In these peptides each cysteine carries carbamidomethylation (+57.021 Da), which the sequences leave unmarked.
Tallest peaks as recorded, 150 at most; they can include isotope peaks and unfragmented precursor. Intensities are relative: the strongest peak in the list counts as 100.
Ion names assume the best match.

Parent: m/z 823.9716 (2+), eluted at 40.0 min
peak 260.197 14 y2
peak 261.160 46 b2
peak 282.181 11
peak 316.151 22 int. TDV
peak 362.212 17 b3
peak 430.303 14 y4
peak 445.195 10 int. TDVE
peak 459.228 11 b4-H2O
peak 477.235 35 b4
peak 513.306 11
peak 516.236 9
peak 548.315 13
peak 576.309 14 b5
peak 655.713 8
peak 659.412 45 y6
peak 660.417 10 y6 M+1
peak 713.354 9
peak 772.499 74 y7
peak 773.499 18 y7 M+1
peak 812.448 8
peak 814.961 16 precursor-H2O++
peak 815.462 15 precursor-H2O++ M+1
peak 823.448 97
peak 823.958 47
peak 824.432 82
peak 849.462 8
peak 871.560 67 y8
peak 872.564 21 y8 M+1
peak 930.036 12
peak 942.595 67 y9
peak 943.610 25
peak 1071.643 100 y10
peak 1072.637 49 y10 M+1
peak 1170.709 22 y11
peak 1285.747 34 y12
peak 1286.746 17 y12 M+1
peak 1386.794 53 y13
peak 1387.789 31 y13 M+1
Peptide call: FLTDVEAVLTQAVIK [near certain, 99%]
Calculated monoisotopic mass: 1645.9291 Da | Precursor mass error: -0.3 ppm | Explained intensity: 71% | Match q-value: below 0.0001 | Source protein: Uncharacterized protein (MXAN_6189, Q1CZ53) | Position in protein: 298-312 | Organism: Myxococcus xanthus | Neutral mass: 1645.929 Da | Residues whose order the peaks leave open: F1-L2, T10-Q11, A12-V13, I14-K15

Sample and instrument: The sample was obtained from Myxococcus xanthus DK 1622. The sample: strain: DK1622 background; material: cells. The protease here was trypsin. Instrument used: Orbitrap Exploris 480. Fragmentation used: HCD.